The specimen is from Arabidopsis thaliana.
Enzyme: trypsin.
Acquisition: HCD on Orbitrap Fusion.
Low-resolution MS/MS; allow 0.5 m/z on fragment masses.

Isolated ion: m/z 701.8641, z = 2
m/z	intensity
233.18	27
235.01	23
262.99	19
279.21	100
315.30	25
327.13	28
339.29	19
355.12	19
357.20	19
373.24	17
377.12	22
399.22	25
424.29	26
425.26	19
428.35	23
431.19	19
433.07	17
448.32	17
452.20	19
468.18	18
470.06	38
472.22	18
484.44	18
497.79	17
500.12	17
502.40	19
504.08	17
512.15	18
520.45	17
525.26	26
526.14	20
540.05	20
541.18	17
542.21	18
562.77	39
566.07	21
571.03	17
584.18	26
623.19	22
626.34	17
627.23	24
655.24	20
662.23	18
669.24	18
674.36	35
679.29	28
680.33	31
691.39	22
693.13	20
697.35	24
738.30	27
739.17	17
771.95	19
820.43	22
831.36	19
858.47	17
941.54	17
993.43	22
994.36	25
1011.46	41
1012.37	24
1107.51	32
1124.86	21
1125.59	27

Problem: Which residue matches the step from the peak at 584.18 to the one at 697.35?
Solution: Subtraction gives 113.17, which matches the residue mass of leucine or isoleucine (L/I) (113.08).

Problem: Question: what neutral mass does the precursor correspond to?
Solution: 1401.714 Da, found by subtracting 1.00728 from the m/z and multiplying the difference by 2.

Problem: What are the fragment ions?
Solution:
279.21,y2
520.45,y4
470.06,b5
584.18,b6
697.35,b7
1011.46,b10
452.20,b5-H2O
679.29,b7-H2O
680.33,b7-NH3
993.43,b10-H2O
1107.51,b11-NH3
693.13,p-H2O^2
1012.37,b10 M+1

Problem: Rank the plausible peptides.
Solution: {"EGSPVNLGEQIFL": "99%"}

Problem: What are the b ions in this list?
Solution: b5, b6, b7 and b10.

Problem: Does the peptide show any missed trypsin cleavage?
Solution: No.